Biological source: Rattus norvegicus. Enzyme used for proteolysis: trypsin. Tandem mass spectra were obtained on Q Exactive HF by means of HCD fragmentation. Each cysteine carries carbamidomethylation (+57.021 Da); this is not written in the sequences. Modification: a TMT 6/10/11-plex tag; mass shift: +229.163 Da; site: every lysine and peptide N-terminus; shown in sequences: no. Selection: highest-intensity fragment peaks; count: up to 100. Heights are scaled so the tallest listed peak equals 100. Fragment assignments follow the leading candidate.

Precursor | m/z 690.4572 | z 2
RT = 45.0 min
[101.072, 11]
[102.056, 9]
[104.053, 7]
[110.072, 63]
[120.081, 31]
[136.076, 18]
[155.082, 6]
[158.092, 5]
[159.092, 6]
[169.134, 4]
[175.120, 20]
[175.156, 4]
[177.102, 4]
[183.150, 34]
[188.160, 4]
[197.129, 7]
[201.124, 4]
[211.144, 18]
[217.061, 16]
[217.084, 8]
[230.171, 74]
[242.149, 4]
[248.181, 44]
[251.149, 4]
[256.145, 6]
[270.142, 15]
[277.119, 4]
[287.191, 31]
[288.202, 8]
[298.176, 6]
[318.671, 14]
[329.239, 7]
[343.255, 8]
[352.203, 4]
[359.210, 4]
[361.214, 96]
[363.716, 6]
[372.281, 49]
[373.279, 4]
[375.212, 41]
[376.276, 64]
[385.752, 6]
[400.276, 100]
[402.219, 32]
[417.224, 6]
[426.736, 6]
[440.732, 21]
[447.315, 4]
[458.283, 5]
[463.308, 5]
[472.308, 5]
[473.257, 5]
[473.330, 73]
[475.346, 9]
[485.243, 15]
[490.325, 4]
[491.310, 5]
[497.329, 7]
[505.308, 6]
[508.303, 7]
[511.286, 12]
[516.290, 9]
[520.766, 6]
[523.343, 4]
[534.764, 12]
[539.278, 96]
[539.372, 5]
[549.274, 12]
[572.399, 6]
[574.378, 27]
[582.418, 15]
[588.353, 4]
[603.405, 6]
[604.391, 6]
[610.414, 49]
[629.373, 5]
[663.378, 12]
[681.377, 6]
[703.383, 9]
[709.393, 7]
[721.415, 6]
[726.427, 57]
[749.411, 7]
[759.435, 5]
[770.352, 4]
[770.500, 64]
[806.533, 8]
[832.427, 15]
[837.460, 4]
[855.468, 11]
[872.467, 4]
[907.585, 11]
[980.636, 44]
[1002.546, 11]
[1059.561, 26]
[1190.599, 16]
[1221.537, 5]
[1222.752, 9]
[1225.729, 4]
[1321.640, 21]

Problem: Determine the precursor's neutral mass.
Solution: Applying (m/z − 1.00728) × 2 yields 1378.900 Da.

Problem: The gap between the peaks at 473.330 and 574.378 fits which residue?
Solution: A difference of 101.048 is observed; it matches threonine (T), residue mass 101.048.

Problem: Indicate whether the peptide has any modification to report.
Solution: No.

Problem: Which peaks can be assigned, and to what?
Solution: {"y1 +K": 376.28, "y2 +P": 473.33, "y3 +T": 574.38, "y5 +PV": 770.50, "y5++": 385.75, "y7 +PI": 980.64, "b1 +G": 287.19, "b2 +I": 400.28, "b3 +P": 497.33, "b4 +I": 610.41, "b6 +PV": 806.53, "b7 +T": 907.59, "a2": 372.28, "a4": 582.42, "int. PVT": 298.18, "intact tag": 230.17}

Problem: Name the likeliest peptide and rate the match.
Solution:
1. GIPIPVTPK (prob. 0.99)

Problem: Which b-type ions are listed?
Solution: b1, b2, b3, b4, b6 and b7.